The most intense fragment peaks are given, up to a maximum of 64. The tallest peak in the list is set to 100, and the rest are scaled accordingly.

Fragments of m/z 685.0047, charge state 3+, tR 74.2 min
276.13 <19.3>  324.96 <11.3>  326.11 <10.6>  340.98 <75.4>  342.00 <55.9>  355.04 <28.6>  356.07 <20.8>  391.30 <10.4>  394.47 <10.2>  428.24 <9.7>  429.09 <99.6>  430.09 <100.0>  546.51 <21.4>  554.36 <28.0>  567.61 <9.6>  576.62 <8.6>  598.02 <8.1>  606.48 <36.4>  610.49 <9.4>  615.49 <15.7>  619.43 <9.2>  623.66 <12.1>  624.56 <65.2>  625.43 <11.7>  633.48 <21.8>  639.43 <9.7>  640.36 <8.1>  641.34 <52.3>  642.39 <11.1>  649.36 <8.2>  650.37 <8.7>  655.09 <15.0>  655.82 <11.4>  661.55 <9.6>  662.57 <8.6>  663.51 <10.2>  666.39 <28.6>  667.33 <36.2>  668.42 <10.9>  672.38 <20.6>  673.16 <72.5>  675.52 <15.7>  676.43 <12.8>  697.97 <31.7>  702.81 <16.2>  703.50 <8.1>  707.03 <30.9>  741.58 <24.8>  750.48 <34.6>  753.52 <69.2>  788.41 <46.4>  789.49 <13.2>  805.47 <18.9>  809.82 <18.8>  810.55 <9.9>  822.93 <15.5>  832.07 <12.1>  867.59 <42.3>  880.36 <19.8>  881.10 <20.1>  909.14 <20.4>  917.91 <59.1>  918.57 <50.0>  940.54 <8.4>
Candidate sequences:
* AFTDLTRPYSLFSYN[Deamidated]TR (confidence 0.98)
Modified residues: deamidation on N15 | Molecular formula: C94H137N23O29 | Monoisotopic mass: 2051.9953 Da | Precursor mass error: -1.5 ppm | Bond coverage: 10 of 16 | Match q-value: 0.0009 | Neutral mass: 2051.992 Da | Residues whose order the peaks leave open: A1-F2, D4-L5, P8-L11, T16-R17
Peak labels:
y2	276.13
y3	391.30
y4	554.36
y9(2+) or b10(2+)	576.62
b11-H2O(2+) or y10(2+)	624.56
b11(2+)	633.48
y5	641.34
y5+i	642.39
b6	649.36
y11(2+)	702.81
b12(2+)	707.03
b13(2+)	750.48
y12(2+)	753.52
y6	788.41
y6+i	789.49
b7	805.47
b14(2+)	832.07
y14(2+)	867.59
y15(2+)	917.91

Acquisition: The peptides result from digestion with trypsin. Instrument: LTQ Orbitrap Velos; fragmentation: CID. Fragments were measured at unit resolution, so match them within 0.5 m/z.